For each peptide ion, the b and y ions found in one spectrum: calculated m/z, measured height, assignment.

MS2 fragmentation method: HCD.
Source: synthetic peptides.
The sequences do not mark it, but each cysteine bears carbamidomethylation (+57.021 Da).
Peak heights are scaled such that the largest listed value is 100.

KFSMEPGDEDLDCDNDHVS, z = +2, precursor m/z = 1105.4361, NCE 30
276.171	20	b2
342.177	27	y3
363.203	11	b3
457.204	5	y4
494.243	18	b4
571.247	16	y5
623.286	100	b5
686.274	7	y6
720.339	4	b6
777.360	6	b7
794.297	23	y14^2
846.305	28	y7
892.387	24	b8
934.851	7	b16^2
961.332	13	y8
1003.381	79	b17^2
1021.430	8	b9
1052.915	33	b18^2
1074.416	20	y9
1136.456	13	b10
1189.443	8	y10
1318.485	8	y11
1364.568	8	b12
1587.586	14	y14

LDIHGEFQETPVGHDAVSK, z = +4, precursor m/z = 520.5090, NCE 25
147.113	14	y1
229.118	14	b2
234.145	7	y2
240.134	4	b4^2
303.831	12	y9^3
333.166	6	b6^2
337.514	6	y10^3
406.701	7	b7^2
423.214	8	y12^3
455.243	100	y9^2
470.730	18	b8^2
472.237	12	y13^3
505.767	50	y10^2
515.251	27	y14^3
535.251	15	b9^2
570.288	41	y11^2
585.775	9	b10^2
617.639	16	y17^3
634.318	7	y12^2
655.982	26	y18^3
665.325	18	b6
713.358	11	y7
800.884	7	y15^2
812.394	17	b7
909.479	11	y9
940.452	8	b8
1069.495	6	b9

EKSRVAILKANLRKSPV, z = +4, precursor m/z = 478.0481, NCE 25
118.086	2	y1
215.139	18	y2
300.677	2	b5^2
302.171	3	y3
336.195	2	b6^2
375.908	9	y10^3
392.737	7	b7^2
413.603	7	y11^3
437.282	8	y12^3
442.769	13	y8^2
449.279	7	b8^2
470.305	5	y13^3
506.817	39	y9^2
513.327	3	b9^2
522.339	5	y14^3
536.674	6	b14^3
551.349	100	y15^3
563.359	58	y10^2
565.684	15	b15^3
594.047	17	y16^3
598.035	22	b16^3
619.901	34	y11^2
655.419	9	y12^2
671.383	2	b6
884.531	2	y8

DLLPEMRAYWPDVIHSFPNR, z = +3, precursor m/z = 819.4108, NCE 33
175.119	13	y1
229.118	65	b2
342.202	7	b3
379.191	35	y6^2
386.215	16	y3
435.733	7	y7^2
485.267	6	y8^2
533.283	16	y4
591.307	12	y10^2
620.315	57	y5
684.346	1	y11^2
757.374	60	y6
801.397	4	y13^2
870.458	21	y7
926.476	4	b8
944.967	13	y15^2
969.526	12	y8
1009.489	5	y16^2
1058.015	100	y17^2
1084.535	8	b18^2
1084.553	8	y9
1089.540	13	b9
1114.557	11	y18^2
1181.606	21	y10
1275.619	13	b10
1367.686	1	y11
1487.699	12	b12
1586.767	4	b13

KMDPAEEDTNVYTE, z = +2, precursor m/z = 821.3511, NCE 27
148.060	18	y1
249.108	100	y2
260.143	2	b2
375.170	21	b3
412.171	29	y3
472.222	1	b4
509.213	4	b9^2
511.240	2	y4
543.260	5	b5
566.235	13	b10^2
615.769	31	b11^2
672.302	16	b6
697.301	10	b12^2
726.330	2	y6
747.824	22	b13^2
801.345	9	b7
916.372	8	b8
1017.419	7	b9
1131.462	38	b10
1230.531	68	b11
1267.532	2	y11
1393.594	22	b12

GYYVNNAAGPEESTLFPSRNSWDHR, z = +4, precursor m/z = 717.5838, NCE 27
175.119	6	y1
221.092	19	b2
312.178	100	y2
384.155	61	b3
483.224	16	b4
577.776	66	y9^2
597.267	5	b5
651.310	76	y10^2
653.310	58	y16^3
672.317	36	y17^3
695.996	13	y18^3
707.852	66	y11^2
711.310	17	b6
719.675	6	y19^3
758.376	41	y12^2
782.347	6	b7
795.704	5	y21^3
801.892	69	y13^2
853.384	12	b8
866.414	43	y14^2
910.405	9	b9
930.935	18	y15^2
970.460	8	y7
979.461	39	y16^2
1007.972	71	y17^2
1043.490	41	y18^2

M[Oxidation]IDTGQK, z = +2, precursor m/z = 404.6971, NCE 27
147.113	30	y1
261.127	13	b2
332.193	7	y3
376.154	5	b3
433.241	32	y4
548.267	100	y5
661.352	20	y6

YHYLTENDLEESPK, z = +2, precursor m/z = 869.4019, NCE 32
147.113	3	y1
244.166	17	y2
301.130	100	b2
331.198	11	y3
460.240	6	y4
464.193	46	b3
518.722	1	b8^2
577.277	4	b4
589.283	6	y5
678.325	2	b5
702.367	7	y6
787.870	12	y13^2
807.367	1	b6
817.394	2	y7
921.410	1	b7
931.437	6	y8
1036.437	3	b8
1060.479	6	y9
1149.521	1	b9
1161.527	18	y10
1274.611	19	y11
1278.564	2	b10
1407.606	2	b11
1437.674	32	y12
1494.638	1	b12